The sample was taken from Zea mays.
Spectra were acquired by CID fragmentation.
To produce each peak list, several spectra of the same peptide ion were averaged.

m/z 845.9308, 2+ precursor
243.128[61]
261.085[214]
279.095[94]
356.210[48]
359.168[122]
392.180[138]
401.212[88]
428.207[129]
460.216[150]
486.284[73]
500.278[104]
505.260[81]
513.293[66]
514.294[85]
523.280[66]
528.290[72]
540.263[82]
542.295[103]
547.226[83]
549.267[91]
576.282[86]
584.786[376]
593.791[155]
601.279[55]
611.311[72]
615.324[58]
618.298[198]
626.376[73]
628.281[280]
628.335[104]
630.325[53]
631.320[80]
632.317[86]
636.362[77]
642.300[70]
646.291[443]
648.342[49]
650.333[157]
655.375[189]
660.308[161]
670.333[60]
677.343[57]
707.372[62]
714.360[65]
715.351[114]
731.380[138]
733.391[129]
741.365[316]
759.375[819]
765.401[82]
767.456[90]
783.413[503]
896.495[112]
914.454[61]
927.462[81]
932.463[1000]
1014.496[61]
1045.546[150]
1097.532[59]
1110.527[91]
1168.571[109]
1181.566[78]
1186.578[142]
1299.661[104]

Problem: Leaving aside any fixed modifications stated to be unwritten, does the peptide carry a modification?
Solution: No modifications to list.

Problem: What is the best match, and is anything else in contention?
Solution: VMQTWLPASTALLEM, probability 0.99

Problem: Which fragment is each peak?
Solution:
- 243.128: internal LE
- 261.085: y2-H2O
- 279.095: y2
- 356.210: internal LLE
- 359.168: b3
- 392.180: y3
- 401.212: internal TWL
- 428.207: internal PASTA
- 460.216: b4
- 505.260: y4
- 547.226: internal MQTW
- 618.298: a5
- 628.281: b5-H2O
- 646.291: b5
- 677.343: y6
- 731.380: a6
- 741.365: b6-H2O
- 759.375: b6
- 914.454: y9-H2O
- 927.462: b8
- 932.463: y9
- 1014.496: b9
- 1045.546: y10
- 1097.532: b10-H2O
- 1168.571: b11-H2O
- 1186.578: b11
- 1299.661: b12

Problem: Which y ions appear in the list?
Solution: y2, y3, y4, y6, y9 and y10.

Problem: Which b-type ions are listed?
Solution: b3, b4, b5, b6, b8, b9, b11 and b12.

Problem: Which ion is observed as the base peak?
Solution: That peak, m/z 932.463, is y9: the last 9 residues (PASTALLEM), charge 1+.